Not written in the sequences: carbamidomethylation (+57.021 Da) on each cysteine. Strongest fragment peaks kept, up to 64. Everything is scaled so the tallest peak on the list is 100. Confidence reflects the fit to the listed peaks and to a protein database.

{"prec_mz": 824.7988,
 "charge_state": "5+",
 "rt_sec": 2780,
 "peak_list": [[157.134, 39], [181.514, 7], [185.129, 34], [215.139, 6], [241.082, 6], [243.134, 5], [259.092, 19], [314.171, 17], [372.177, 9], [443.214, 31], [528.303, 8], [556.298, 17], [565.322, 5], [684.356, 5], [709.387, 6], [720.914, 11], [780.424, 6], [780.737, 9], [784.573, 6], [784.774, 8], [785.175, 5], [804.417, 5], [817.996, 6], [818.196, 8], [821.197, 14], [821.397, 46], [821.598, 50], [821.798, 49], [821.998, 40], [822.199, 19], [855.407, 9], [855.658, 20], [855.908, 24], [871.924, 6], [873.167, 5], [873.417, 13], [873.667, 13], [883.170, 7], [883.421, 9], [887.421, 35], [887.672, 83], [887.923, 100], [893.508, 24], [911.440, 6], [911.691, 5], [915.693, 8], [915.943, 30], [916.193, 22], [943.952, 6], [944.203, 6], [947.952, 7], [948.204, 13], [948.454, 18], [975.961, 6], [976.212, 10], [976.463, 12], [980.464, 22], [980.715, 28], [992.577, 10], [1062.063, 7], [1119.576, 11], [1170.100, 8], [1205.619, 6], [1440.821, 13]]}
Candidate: ALEEIGAGDQGHMFGYATDETPELM(+15.99)PLTHVLATQLGYK
Match confidence: 45%
Could also be: ALEEIGAGDQGHM(+15.99)FGYATDETPELMPLTHVLATQLGYK (40%)
Same sequence; the site is what is uncertain.
Protein match: S-adenosylmethionine synthase (METM, A8HYU5) | Protein positions: 117-154 | Organism: Chlamydomonas reinhardtii
Interpreted peaks (best match):
157.134: a2
185.129: b2
314.171: b3
372.177: internal-LEE
443.214: b4
528.303: a5
556.298: b5
565.322: y10 2+
684.356: b7
709.387: y6
720.914: y13 2+
780.424: y7
821.197: precursor-H2O 5+
821.397: precursor-NH3 5+
821.598: precursor-NH3 5+ isotope
821.798: precursor-NH3 5+ 2nd isotope
821.998: precursor-NH3 5+ 3rd isotope
893.508: y8
992.577: y9
1440.821: y13

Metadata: Source organism: Chlamydomonas reinhardtii. The study determines the structure of retrograde intraflagellar transport trains in Chlamydomonas cilia using cryo-electron tomography and in situ cross-linking mass spectrometry. Cilia from a temperature-sensitive dynein-2 mutant, shifted to the restrictive temperature to enrich retrograde trains, were cross-linked with DSSO during deciliation. Size-exclusion fractions of the digest were analysed by LC-MS in two independent preparations. Sample details: strain: CC-4422 (dhc1b-3, mt+); genotype: dhc1b-3 temperature-sensitive dynein-2 heavy chain mutant; material: cilia; treatment: 34 °C for 10 hours, in situ DSSO cross-linking; medium: Tris-acetate-phosphate (TAP); extract: DSSO cross-linked peptides, size exclusion chromatography fraction; fraction: SEC B2. Peptides were generated by digestion with trypsin. Spectra were acquired on Orbitrap Eclipse.